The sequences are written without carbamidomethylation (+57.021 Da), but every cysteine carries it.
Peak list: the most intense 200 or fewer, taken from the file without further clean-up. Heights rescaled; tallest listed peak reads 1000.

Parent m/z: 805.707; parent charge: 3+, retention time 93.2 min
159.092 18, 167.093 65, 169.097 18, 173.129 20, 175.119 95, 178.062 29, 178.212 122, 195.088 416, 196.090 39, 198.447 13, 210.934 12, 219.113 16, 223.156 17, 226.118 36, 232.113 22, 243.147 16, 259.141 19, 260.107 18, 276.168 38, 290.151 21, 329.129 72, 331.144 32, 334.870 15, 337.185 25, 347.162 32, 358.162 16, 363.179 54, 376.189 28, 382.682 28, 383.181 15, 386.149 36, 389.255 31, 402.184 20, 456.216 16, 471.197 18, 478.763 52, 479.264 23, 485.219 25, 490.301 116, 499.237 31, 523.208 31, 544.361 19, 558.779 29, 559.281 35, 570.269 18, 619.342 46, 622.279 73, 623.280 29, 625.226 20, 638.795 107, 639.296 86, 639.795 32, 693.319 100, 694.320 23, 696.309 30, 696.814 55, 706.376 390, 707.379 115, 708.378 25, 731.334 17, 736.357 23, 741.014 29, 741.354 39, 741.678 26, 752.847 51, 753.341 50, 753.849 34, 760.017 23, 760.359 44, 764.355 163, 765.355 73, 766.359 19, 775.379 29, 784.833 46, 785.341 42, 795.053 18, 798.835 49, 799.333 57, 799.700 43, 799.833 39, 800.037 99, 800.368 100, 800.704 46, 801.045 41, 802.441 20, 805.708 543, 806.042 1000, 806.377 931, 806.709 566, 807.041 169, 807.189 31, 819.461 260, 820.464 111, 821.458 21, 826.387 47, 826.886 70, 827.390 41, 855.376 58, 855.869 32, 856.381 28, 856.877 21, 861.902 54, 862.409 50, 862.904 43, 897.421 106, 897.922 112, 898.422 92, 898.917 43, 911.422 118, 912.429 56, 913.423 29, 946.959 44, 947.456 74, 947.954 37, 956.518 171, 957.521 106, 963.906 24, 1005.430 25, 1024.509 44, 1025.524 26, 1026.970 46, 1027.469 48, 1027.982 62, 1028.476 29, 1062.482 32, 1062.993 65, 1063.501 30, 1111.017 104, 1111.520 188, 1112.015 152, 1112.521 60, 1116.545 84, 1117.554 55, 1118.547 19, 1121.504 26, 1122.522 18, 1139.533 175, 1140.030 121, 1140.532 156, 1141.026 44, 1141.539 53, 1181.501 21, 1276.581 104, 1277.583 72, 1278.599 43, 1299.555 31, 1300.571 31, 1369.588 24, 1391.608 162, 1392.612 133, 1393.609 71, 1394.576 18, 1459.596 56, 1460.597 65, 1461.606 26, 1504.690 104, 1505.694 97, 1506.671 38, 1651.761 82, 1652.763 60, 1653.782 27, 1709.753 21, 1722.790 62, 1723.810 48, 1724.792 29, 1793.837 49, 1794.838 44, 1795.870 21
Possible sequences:
* HGPACVAAFLDCCHLSETLTR, 99%
PTMs: only the fixed ones; Molecular formula: C101H159N31O32S3; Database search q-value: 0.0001; From protein: Complement C3 (LOC714514, A0A5F7ZKP5); Location: 809-829; Protein's organism: Macaca mulatta; Neutral mass: 2414.099 Da
Ions assigned: y1 at 175.119, y2 at 276.168, y3 at 389.255, y4 at 490.301, y5 at 619.342, y6 at 706.376, y7 at 819.461, y8 at 956.518, y8^2 at 478.763, y9 at 1116.545, y9^2 at 558.779, y10 at 1276.581, y10^2 at 638.795, y11 at 1391.608, y11^2 at 696.309, y12 at 1504.690, y12^2 at 752.847, y13 at 1651.761, y13^2 at 826.387, y14 at 1722.790, y14^2 at 861.902, y15 at 1793.837, y15^2 at 897.421, y16^2 at 946.959, y17^2 at 1026.970, y18^2 at 1062.482, y19^2 at 1111.017, y19^3 at 741.014, y20^3 at 760.017, b2 at 195.088, b4 at 363.179, b5 at 523.208, b6 at 622.279, b7 at 693.319, b7^2 at 347.162, b8 at 764.355, b8^2 at 382.682, b9 at 911.422, b9^2 at 456.216, b10 at 1024.509, b11 at 1139.533, b11^2 at 570.269, b12 at 1299.555, b13 at 1459.596, b14^2 at 798.835, b15 at 1709.753, b15^2 at 855.376, y2-NH3 at 259.141, y7-NH3 at 802.441, a2 at 167.093, a8 at 736.357, precursor-H2O^3 at 799.700, precursor-NH3^3 at 800.037, precursor^3 at 805.708, int(PA) at 169.097, int(AF) at 219.113, int(GPA) at 226.118, int(CV-CO) at 232.113, int(CV) at 260.107, int(AAF) at 290.151, int(PAC) at 329.129, int(ACV) at 331.144, int(FLD) at 376.189, int(GPAC) at 386.149, int(ACVA) at 402.184, int(PACVA) at 499.237, b2 M+1 at 196.090, b8^2 M+1 at 383.181, y8^2 M+1 at 479.264, y9^2 M+1 at 559.281, b6 M+1 at 623.280, y10^2 M+1 at 639.296, y10^2 M+2 at 639.795, b7 M+1 at 694.320, y6 M+1 at 707.379, y6 M+2 at 708.378, y19^3 M+1 at 741.354, b8 M+1 at 765.355, b8 M+2 at 766.359, b14^2 M+1 at 799.333, b14^2 M+2 at 799.833, precursor-NH3^3 M+1 at 800.368, precursor-NH3^3 M+2 at 800.704, precursor-NH3^3 M+3 at 801.045, precursor^3 M+1 at 806.042, precursor^3 M+2 at 806.377, precursor^3 M+3 at 806.709, y7 M+1 at 820.464, y13^2 M+1 at 826.886, y13^2 M+2 at 827.390, y14^2 M+1 at 862.409, y14^2 M+2 at 862.904, y15^2 M+1 at 897.922, y15^2 M+2 at 898.422, y15^2 M+3 at 898.917, b9 M+1 at 912.429, y16^2 M+1 at 947.456, y16^2 M+2 at 947.954, y8 M+1 at 957.521, y17^2 M+1 at 1027.469, y19^2 M+1 at 1111.520, y19^2 M+2 at 1112.015, y19^2 M+3 at 1112.521, y9 M+1 at 1117.554, y9 M+2 at 1118.547, b11 M+1 at 1140.532, b11 M+2 at 1141.539, y10 M+1 at 1277.583, y11 M+1 at 1392.612, y11 M+2 at 1393.609, b13 M+1 at 1460.597, b13 M+2 at 1461.606, y12 M+1 at 1505.694, y13 M+1 at 1652.763, y15 M+1 at 1794.838

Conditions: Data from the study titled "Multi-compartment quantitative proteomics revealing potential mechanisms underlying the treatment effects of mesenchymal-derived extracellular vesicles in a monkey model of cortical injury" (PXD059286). Organism(s): Macaca mulatta. The sample: material: depleted plasma; health: cortical injury of primary motor cortex; time: 14 days after injury (before second infusion). Proteolysis was carried out with trypsin. Fragmentation by HCD; spectra measured on Orbitrap Fusion Lumos.